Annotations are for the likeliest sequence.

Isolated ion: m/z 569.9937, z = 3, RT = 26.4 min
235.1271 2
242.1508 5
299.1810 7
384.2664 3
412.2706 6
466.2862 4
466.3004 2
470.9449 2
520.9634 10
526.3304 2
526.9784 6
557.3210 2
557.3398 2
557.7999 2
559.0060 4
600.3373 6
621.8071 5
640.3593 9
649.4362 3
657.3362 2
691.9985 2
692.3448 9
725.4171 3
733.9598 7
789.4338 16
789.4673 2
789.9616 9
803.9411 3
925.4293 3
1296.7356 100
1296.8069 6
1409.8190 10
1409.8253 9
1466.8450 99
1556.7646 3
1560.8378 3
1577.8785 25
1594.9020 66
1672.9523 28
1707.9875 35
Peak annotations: y3 +YKR 466.2862, y9++ 600.3373, y10 +P 1296.7356, y11 +I 1409.8190, y12 +G 1466.8450, y13 +Q 1594.9020, b2 +IQ 242.1508, b3 +G 299.1810, b10++ 557.3210, y10-NH3++ 640.3593, y12-NH3++ 725.4171, y13-NH3 1577.8785, y13-NH3++ 789.4338, p 1707.9875
Best candidate: IQGIPHLRPTEYKR (0.99)
Modifications: none
Chemical formula: C77H126N24O20
Theoretical neutral mass: 1706.9580 Da
Share of listed intensity explained: 74%
Bond coverage: 7 of 13
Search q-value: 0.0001
From protein: Large ribosomal subunit protein eL34y (RPL34B, Q9FE65)
Organism: Arabidopsis thaliana
Measured neutral mass: 1706.959 Da

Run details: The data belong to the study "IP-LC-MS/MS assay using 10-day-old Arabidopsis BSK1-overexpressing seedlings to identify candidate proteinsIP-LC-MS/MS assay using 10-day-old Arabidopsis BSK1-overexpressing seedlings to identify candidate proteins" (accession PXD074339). Source organism: Arabidopsis thaliana. The sample: material: seedlings; time: 10 days; extract: anti-GFP immunoprecipitation. Enzyme: trypsin. How were the spectra acquired? On timsTOF Pro, using CID.